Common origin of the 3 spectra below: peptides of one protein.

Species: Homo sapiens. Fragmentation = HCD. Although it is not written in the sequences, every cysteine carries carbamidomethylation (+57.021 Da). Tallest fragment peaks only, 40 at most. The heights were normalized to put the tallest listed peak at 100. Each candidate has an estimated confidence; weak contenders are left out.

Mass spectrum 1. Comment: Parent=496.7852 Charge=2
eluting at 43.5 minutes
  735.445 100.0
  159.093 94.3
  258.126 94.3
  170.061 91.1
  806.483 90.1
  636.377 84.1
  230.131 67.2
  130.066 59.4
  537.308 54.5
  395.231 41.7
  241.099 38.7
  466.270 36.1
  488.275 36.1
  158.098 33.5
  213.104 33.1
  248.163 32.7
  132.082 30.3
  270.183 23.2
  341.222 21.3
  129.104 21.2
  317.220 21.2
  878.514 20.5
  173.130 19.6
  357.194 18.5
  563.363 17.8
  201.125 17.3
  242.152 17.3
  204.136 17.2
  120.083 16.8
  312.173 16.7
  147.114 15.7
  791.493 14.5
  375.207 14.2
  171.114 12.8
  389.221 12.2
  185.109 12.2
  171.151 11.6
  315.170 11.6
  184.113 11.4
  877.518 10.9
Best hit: WAVVAAFTK
Confidence: 99%
Ions assigned: 147.11 [y1] | 248.16 [y2] | 395.23 [y3] | 466.27 [y4] | 537.31 [y5] | 636.38 [y6] | 735.45 [y7] | 806.48 [y8] | 258.13 [b2] | 357.19 [b3] | 129.10 [y1-H2O] | 230.13 [a2] | 488.28 [precursor-NH3++] | 171.11 [internal AV] | 242.15 [internal VAA] | 270.18 [internal AVV] | 341.22 [internal AVVA] | 389.22 [internal VAAF] | 120.08 [imm F] | 159.09 [imm W]

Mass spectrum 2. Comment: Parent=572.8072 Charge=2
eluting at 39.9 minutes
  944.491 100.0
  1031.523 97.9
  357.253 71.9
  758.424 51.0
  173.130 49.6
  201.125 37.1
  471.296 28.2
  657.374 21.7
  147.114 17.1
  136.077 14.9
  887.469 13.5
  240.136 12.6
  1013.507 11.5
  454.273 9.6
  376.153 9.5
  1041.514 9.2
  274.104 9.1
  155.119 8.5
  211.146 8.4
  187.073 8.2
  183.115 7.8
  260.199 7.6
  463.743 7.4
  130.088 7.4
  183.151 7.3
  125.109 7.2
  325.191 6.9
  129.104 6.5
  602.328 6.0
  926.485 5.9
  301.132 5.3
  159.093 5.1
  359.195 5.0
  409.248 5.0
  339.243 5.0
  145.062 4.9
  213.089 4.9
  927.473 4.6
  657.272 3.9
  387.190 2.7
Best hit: LSGETWNPLK
Confidence: 99%
Ions assigned: 147.11 [y1] | 260.20 [y2] | 357.25 [y3] | 471.30 [y4] | 657.37 [y5] | 758.42 [y6] | 887.47 [y7] | 944.49 [y8] | 1031.52 [y9] | 201.13 [b2] | 387.19 [b4] | 129.10 [y1-H2O] | 130.09 [y1-NH3] | 339.24 [y3-H2O] | 454.27 [y4-NH3] | 926.49 [y8-H2O] | 927.47 [y8-NH3] | 463.74 [y8-H2O++] | 1013.51 [y9-H2O] | 183.12 [b2-H2O] | 240.14 [b3-H2O] | 173.13 [a2] | 359.20 [a4] | 145.06 [internal SG] | 183.15 [internal PL-CO] | 187.07 [internal GE] | 211.15 [internal PL] | 274.10 [internal SGE] | 301.13 [internal WN] | 325.19 [internal NPL] | 159.09 [imm W]

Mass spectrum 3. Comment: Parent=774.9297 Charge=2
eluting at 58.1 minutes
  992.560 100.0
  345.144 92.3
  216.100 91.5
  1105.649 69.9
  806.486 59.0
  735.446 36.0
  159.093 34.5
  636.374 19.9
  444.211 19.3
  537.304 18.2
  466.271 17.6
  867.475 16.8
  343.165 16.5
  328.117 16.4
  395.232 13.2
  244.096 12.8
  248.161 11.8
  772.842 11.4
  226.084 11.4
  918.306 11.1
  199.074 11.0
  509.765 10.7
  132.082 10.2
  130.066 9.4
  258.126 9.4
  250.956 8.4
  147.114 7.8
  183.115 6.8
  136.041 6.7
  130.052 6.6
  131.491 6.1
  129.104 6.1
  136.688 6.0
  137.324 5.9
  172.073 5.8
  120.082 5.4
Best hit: TNEVLWAVVAAFTK
Confidence: 99%
Ions assigned: 147.11 [y1] | 248.16 [y2] | 395.23 [y3] | 466.27 [y4] | 537.30 [y5] | 636.37 [y6] | 735.45 [y7] | 806.49 [y8] | 992.56 [y9] | 1105.65 [y10] | 216.10 [b2] | 345.14 [b3] | 444.21 [b4] | 129.10 [y1-H2O] | 199.07 [b2-NH3] | 328.12 [b3-NH3] | 226.08 [internal NE-H2O] | 244.10 [internal NE] | 258.13 [internal WA] | 343.17 [internal NEV] | 120.08 [imm F] | 159.09 [imm W]

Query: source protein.
Golgi phosphoprotein 3 (GOLPH3, Q9H4A6).

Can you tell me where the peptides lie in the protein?
LSGETWNPLK (156-165), TNEVLWAVVAAFTK (285-298), WAVVAAFTK (290-298).

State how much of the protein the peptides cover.
covered=24; length=298 residues; coverage=8%